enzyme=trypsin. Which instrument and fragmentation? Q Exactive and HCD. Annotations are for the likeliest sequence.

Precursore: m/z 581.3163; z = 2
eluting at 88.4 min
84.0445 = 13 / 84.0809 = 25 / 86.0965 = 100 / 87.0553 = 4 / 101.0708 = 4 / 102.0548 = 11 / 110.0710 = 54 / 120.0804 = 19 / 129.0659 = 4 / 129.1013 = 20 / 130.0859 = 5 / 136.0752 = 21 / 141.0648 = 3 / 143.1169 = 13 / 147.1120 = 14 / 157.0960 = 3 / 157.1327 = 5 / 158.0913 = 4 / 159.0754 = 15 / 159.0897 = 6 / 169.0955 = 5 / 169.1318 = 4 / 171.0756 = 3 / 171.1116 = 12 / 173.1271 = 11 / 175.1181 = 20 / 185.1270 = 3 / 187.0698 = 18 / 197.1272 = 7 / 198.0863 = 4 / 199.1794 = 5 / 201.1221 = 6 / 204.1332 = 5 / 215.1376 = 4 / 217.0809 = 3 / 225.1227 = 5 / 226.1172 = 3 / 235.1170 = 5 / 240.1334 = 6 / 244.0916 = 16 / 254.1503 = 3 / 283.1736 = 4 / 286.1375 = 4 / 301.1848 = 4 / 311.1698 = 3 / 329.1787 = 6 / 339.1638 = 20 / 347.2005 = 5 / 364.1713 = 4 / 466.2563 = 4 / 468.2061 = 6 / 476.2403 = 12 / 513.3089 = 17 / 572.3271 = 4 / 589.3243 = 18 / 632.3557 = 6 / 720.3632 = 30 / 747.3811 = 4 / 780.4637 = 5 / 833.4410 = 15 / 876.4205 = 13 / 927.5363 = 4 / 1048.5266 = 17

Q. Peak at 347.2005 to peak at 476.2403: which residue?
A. With a residue mass of 129.0426, glutamate (E) matches the gap of 129.0398.

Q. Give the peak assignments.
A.
ion	m/z
y1 +R	175.1181
y3 +TA	347.2005
y4 +E	476.2403
y5 +I	589.3243
y6 +M	720.3632
y7 +L	833.4410
y10 +GSA	1048.5266
b2 +IG	171.1116
b4 +SA	329.1787
y1-NH3	158.0913
b3-H2O	240.1334
b4-H2O	311.1698
a2	143.1169
a4	301.1848
imm E-H2O	84.0445
imm L/I	86.0965
imm E	102.0548

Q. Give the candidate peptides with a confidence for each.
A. IGSALMIETAR
Estimated probability: 0.99

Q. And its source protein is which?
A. Calcium-independent phospholipase A2-gamma (Pnpla8, Q8K1N1), residues 539 to 549.

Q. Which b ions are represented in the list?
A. b2 and b4.

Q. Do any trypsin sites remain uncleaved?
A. Count: 0.

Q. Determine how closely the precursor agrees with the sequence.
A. That is an error of -3.7 ppm, since the calculated m/z is 581.3184.